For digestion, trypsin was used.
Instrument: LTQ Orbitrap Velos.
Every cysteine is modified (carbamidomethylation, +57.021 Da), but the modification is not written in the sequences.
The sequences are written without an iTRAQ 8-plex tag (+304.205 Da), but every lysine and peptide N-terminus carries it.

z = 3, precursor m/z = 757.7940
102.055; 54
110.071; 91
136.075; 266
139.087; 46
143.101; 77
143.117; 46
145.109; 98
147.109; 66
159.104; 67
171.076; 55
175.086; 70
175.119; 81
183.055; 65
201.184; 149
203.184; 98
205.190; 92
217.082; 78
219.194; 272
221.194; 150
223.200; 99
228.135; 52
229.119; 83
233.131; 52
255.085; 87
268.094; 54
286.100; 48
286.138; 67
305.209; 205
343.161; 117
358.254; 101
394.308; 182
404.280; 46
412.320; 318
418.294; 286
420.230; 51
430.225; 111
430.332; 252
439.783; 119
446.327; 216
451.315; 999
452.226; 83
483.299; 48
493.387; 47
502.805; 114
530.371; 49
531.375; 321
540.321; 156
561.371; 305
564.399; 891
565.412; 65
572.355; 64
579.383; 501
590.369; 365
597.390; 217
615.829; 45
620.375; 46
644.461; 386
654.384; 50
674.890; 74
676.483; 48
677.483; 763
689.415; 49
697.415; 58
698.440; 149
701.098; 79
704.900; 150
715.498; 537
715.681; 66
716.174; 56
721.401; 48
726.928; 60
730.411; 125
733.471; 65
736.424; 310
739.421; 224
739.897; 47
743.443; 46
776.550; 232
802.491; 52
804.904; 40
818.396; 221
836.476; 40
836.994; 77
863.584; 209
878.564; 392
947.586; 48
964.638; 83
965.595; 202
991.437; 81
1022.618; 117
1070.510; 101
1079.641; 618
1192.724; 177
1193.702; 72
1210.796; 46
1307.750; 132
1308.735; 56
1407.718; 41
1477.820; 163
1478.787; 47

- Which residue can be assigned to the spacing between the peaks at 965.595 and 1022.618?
  Gap: 57.023 | Match: glycine (G) | Residue mass: 57.021

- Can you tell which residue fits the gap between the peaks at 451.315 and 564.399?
  The gap comes to 113.084. The residue that fits is leucine or isoleucine (L/I), residue mass 113.084.

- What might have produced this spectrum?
  #1 LLLAYSGGLDTSVILK (99%)

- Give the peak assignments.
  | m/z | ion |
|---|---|
| 451.315 | y1 |
| 564.399 | y2 |
| 677.483 | y3 |
| 776.550 | y4 |
| 863.584 | y5 |
| 964.638 | y6 |
| 697.415 | y11++ |
| 418.294 | b1 |
| 531.375 | b2 |
| 644.461 | b3 |
| 715.498 | b4 |
| 878.564 | b5 |
| 965.595 | b6 |
| 1022.618 | b7 |
| 1079.641 | b8 |
| 1192.724 | b9 |
| 1307.750 | b10 |
| 947.586 | b6-H2O |
| 1477.820 | b12-H2O |
| 217.082 | int. DT |
| 228.135 | int. GGL |
| 229.119 | int. LD |
| 286.138 | int. GLD |
| 343.161 | int. GGLD |
| 136.075 | imm Y |
| 305.209 | cleaved tag |